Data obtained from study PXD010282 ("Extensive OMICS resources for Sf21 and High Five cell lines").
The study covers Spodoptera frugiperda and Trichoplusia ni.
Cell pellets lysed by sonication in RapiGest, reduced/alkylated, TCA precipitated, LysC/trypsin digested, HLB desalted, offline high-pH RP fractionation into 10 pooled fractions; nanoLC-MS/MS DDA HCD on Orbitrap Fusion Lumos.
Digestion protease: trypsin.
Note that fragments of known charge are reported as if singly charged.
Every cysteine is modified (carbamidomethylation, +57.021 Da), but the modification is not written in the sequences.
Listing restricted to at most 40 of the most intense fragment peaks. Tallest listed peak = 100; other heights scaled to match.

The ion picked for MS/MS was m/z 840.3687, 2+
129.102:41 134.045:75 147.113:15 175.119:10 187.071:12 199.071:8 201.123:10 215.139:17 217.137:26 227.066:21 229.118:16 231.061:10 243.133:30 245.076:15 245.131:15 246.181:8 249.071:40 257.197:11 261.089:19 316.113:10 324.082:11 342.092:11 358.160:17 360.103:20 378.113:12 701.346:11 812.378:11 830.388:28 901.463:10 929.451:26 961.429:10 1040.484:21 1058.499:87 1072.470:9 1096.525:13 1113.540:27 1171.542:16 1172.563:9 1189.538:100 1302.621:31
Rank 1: KKEEGEEVEMIEDD - 0.99
Molecular formula: C68H110N16O31S
Theoretical neutral mass: 1678.7244 Da
Mass error: -0.9 ppm
Intensity explained: 79%
Cleavages seen: 9 of 13
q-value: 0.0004
From protein: DNA polymerase epsilon subunit 3 (LOC118276818, A0A2H1VXU8)
Protein positions: 106-119
Species: Spodoptera frugiperda
Precursor neutral mass: 1678.723 Da
Stretches of unproven order: E3-E6
Annotated peaks: 134.045 = y1, 187.071 = internal-EG, 201.123 = internal-EV-28, 215.139 = internal-IE-28, 217.137 = internal-MI-28, 227.066 = internal-ED-18, 229.118 = internal-EV, 231.061 = y2-18, 243.133 = internal-IE, 245.076 = internal-ED, 245.131 = internal-MI, 249.071 = y2, 257.197 = b2, 261.089 = internal-EM, 316.113 = internal-EEG, 358.160 = internal-EEV, 360.103 = y3-18, 378.113 = y3, 701.346 = b6, 812.378 = b7-18, 830.388 = b7, 901.463 = a8, 929.451 = b8, 1040.484 = b9-18, 1058.499 = b9, 1189.538 = b10, 1302.621 = b11